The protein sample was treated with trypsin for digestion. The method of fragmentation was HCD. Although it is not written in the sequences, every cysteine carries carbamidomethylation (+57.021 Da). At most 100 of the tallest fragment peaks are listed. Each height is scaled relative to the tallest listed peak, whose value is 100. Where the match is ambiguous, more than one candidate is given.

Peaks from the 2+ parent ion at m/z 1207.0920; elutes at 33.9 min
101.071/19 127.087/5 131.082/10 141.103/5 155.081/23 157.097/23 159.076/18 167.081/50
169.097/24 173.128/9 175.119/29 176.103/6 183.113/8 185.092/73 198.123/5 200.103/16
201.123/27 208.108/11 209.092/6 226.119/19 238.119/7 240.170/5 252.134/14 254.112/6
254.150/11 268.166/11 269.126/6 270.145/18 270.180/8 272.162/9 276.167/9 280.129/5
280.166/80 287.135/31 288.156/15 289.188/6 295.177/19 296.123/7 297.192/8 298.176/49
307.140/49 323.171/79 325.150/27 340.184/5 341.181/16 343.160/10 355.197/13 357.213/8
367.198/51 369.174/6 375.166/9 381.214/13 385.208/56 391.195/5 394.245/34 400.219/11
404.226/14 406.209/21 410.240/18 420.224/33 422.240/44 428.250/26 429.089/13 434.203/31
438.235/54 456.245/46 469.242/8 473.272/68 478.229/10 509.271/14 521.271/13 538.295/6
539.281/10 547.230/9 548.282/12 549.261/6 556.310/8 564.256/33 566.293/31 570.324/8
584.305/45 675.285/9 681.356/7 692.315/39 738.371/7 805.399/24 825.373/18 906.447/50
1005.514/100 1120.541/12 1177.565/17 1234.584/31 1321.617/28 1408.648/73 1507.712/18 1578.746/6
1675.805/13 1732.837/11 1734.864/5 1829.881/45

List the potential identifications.
PSLSAQPGPAVSSGGDVTLQCQTR, almost certain, 99%

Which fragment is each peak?
175.119: y1
276.167: y2
404.226: y3
564.256: y4
692.315: y5
805.399: y6
906.447: y7
1005.514: y8
1120.541: y9
1177.565: y10
1234.584: y11
1321.617: y12
1578.746: y15
1675.805: y16
1732.837: y17
1829.881: y18
185.092: b2
298.176: b3
385.208: b4
456.245: b5
584.305: b6
681.356: b7
738.371: b8
547.230: y4-NH3
675.285: y5-NH3
167.081: b2-H2O
280.166: b3-H2O
367.198: b4-H2O
438.235: b5-H2O
566.293: b6-H2O
157.097: a2
270.180: a3
357.213: a4
428.250: a5
556.310: a6
127.087: int(PG-CO)
131.082: int(SA-CO)
141.103: int(PA-CO)
155.081: int(PG)
159.076: int(SA)
169.097: int(PA)
173.128: int(SL-CO)
183.113: int(SL-H2O)
198.123: int(QP-CO)
200.103: int(AQ)
201.123: int(SL)
226.119: int(QP)
252.134: int(PGP)
254.150: int(LSA-H2O)
268.166: int(PAV)
269.126: int(SAQ-H2O)
270.145: int(SLS-H2O)
272.162: int(LSA)
287.135: int(SAQ)
288.156: int(SLS)
323.171: int(PGPA)
355.197: int(PAVS)
400.219: int(LSAQ)
422.240: int(PGPAV)
509.271: int(PGPAVS)
101.071: imm. Q

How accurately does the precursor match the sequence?
The expected m/z is 1207.0924, making the error -0.4 ppm.